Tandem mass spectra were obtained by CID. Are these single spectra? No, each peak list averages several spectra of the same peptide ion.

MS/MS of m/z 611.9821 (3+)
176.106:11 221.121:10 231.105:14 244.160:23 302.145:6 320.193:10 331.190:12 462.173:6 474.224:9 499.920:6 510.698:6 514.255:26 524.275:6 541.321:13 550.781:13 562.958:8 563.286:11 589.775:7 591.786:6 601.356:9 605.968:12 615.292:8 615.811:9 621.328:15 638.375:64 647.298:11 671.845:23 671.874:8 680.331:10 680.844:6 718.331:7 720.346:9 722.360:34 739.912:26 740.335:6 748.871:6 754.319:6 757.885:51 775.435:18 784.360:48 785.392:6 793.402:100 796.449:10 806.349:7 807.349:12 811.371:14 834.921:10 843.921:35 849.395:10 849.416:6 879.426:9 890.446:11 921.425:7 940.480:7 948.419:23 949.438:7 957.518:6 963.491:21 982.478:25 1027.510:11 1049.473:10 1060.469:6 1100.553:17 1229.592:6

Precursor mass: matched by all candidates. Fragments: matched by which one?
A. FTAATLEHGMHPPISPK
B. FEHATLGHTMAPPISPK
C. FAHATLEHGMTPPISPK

A
Match counts for b and y ions: 16 for A, 6 for B and 7 for C.

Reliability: very high, 99%
Annotated peaks: y2 = 244.160, y3 = 331.190, y5 = 541.321, y6 = 638.375, y7 = 775.435, y9 = 963.491, y10 = 1100.553, y10^2+ = 550.781, y11 = 1229.592, y11^2+ = 615.292, y12^2+ = 671.845, y13^2+ = 722.360, y14^2+ = 757.885, y15^2+ = 793.402, y16^2+ = 843.921, y16^3+ = 562.958, b12^2+ = 647.298, y14-H2O^2+ = 748.871, y16-H2O^2+ = 834.921, b2-H2O = 231.105, b3-H2O = 302.145, b5-H2O = 474.224, b11-H2O^2+ = 589.775, a2 = 221.121, parent-H2O^3+ = 605.968, y16^3+ isotope = 563.286